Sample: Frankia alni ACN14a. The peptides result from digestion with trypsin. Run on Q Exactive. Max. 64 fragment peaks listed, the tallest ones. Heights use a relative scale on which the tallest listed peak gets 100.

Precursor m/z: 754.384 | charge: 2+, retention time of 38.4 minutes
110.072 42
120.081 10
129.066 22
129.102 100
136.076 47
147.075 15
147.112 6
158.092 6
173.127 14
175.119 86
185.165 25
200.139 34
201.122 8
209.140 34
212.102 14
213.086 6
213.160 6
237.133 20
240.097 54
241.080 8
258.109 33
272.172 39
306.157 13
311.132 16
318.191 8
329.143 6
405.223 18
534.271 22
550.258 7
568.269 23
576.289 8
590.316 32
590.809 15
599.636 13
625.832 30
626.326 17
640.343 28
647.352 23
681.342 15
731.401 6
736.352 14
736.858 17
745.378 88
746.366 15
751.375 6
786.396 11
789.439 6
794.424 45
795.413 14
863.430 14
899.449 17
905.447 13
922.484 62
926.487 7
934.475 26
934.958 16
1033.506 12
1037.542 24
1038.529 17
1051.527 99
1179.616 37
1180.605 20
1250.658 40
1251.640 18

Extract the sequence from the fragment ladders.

In neutral form, the 2+ precursor at m/z 754.384 has a mass of 1506.753 Da.

y-ion series, C-terminus onward, starting at 19.018 (water plus a proton):
y1 175.119: +156.101 = R
y2 306.157: +131.038 = M
y3 405.223: +99.066 = V
y4 534.271: +129.048 = E
y5 647.352: +113.081 = L/I
y6 794.424: +147.072 = F
y7 922.484: +128.060 = Q
y8 1051.527: +129.043 = E
y9 1179.616: +128.089 = K
y10 1250.658: +71.042 = A
Last y ion to whole peptide (MH+): 257.10 = a gap that fits A + W, or C(+57.02) + P, or E + Q (order open)

The b series goes from the N-terminus, and its starting value is a proton (1.007):
b2 258.109: +257.102 = a gap that fits A + W, or C(+57.02) + P, or E + Q (order open)
b3 329.143: +71.034 = A

What the steps support is <257.102>AKEQFLEVMR; they leave the rest open. Any L could be I.

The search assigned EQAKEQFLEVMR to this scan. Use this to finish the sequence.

EQ accounts for the 257.102 gap (calc. 257.101).
Its calculated mass is 1506.750 Da, and the precursor gives 1506.753.

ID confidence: very strong, 99%
Annotation:
175.119  y_1
306.157  y_2
405.223  y_3
534.271  y_4
647.352  y_5
794.424  y_6
922.484  y_7
1051.527  y_8
1179.616  y_9
590.316  y_9(2+)
1250.658  y_10
625.832  y_10(2+)
258.109  b_2
329.143  b_3
158.092  y_1-17
905.447  y_7-17
1033.506  y_8-18
681.342  y_11-17(2+)
240.097  b_2-18
241.080  b_2-17
311.132  b_3-18
568.269  b_5-18
745.378  p-18(2+)
200.139  AK internal
120.081  Imm-F